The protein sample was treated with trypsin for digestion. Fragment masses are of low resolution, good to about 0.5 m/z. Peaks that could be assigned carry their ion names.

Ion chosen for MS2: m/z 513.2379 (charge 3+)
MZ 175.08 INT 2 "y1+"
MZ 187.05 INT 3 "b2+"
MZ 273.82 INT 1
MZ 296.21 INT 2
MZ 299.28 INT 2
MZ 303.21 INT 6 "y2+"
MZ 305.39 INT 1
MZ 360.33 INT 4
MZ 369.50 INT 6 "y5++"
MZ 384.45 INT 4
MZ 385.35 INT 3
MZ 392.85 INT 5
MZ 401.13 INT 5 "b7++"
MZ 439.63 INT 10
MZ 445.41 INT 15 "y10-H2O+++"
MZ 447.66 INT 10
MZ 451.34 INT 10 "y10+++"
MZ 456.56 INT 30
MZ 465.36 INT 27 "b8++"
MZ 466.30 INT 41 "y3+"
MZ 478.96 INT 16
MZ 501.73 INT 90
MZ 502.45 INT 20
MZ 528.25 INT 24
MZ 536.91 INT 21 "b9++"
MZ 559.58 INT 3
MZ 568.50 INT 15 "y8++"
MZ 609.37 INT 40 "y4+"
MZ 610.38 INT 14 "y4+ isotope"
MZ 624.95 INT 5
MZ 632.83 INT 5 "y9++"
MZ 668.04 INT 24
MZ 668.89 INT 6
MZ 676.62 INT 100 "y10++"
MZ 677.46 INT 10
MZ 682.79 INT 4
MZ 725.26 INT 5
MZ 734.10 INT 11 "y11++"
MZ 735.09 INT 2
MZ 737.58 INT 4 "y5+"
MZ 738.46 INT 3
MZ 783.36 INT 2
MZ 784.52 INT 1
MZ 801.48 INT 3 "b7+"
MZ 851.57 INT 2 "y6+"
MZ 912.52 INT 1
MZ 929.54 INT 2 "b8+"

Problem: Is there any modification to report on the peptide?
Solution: Yes, it bears methylation on E9.

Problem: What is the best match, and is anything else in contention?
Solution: {"ADSERQNQE(me)YQR": "probable, 90%"}

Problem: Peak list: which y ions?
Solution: y1, y2, y3, y4, y5, y6, y8, y9, y10 and y11.